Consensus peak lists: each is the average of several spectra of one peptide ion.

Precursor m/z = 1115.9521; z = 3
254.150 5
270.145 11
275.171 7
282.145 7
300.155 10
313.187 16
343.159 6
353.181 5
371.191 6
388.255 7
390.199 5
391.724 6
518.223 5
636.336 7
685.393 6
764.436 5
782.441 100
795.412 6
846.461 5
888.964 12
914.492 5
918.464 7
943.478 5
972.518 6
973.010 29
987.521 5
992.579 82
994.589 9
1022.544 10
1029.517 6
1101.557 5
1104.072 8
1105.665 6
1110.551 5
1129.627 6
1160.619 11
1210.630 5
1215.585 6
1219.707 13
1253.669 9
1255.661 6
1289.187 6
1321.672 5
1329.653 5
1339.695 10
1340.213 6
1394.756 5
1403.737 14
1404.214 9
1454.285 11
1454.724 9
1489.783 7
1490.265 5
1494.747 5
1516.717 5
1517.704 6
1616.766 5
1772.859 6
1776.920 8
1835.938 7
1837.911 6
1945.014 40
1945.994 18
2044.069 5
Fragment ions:
782.44,y7
992.58,y9
1219.71,y11
270.15,b3-H2O
275.17,y2
636.34,internal-PPLAEQ
1255.66,b13
391.72,y7^2+
1105.67,y10
685.39,y6
764.44,y7-H2O
914.49,b10
518.22,internal-PASFD
Best candidate: ISSLSAGANINNIKPASFDLINIPIPPLAEQK [90%]
Modifications: none
Formula: C151H249N39O46
Theoretical neutral mass: 3344.8344 Da
Backbone bonds with an ion: 8 of 31
Source protein: Type I restriction enzyme EcoKI specificity subunit (hsdS, P05719)
Protein positions: 135-166
Protein's organism: Escherichia coli

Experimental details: The sample material stems from Escherichia coli. The data were collected using HCD fragmentation.